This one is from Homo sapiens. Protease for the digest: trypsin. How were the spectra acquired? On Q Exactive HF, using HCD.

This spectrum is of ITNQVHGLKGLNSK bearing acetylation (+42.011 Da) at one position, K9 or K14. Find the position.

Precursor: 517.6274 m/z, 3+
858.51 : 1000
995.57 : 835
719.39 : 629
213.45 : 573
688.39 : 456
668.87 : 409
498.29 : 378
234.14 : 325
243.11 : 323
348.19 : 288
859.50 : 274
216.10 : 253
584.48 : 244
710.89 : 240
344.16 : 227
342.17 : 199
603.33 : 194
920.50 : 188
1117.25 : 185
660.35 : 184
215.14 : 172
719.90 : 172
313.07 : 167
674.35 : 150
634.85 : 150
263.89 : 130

The modification is assigned to K9: ITNQVHGLK(+42.01)GLNSK. Modification at K9 explains y2 at 234.14 and y3 at 348.19; modification at K14 does not.

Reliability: confident
Fragment matches:
- b2, 215.14
- int(TN), 216.10
- y2, 234.14
- int(NQ), 243.11
- int(NQV), 342.17
- int(TNQ), 344.16
- y3, 348.19
- y9²⁺, 498.29
- y11-NH3²⁺, 603.33
- y12-NH3²⁺, 660.35
- y12²⁺, 668.87
- y6, 688.39
- y13-NH3²⁺, 710.89
- y13²⁺, 719.39
- y8, 858.51
- y9, 995.57